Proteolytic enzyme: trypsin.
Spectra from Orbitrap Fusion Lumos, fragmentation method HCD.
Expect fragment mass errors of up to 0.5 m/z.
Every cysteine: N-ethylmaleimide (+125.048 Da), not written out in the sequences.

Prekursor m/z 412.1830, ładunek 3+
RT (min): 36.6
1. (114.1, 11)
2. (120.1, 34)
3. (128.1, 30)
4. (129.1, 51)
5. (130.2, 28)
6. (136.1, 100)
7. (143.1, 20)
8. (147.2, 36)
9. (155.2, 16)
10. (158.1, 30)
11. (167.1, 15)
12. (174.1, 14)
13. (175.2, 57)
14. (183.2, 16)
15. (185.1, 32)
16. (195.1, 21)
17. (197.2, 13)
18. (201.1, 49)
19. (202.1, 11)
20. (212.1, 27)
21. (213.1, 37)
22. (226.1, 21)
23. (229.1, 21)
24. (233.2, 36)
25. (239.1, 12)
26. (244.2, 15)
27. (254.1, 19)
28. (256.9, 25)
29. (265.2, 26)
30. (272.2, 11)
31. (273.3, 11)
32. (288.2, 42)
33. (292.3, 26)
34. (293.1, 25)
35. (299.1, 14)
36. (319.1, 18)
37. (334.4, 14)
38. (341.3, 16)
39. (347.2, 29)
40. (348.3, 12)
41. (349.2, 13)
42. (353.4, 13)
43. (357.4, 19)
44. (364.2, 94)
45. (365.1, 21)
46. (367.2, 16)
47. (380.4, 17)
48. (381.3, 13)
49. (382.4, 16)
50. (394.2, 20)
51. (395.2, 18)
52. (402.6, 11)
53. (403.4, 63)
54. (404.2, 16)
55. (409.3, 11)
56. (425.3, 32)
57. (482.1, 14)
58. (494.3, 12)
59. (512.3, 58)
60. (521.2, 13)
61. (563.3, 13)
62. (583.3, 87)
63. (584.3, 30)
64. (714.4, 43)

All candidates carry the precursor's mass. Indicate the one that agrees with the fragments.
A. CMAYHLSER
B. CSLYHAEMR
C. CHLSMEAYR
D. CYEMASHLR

CYEMASHLR, choice D. Matched b and y ions per candidate: 2 for A, 4 for B, 4 for C and 11 for D.

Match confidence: secure, 99%
Identified fragments:
136.1,imm Y
158.1,y1-NH3
175.2,y1
201.1,a1
256.9,y4²⁺
288.2,y2
292.3,y5²⁺
364.2,a2
425.3,y3
512.3,y4
521.2,b3
583.3,y5
584.3,y5 13C
714.4,y6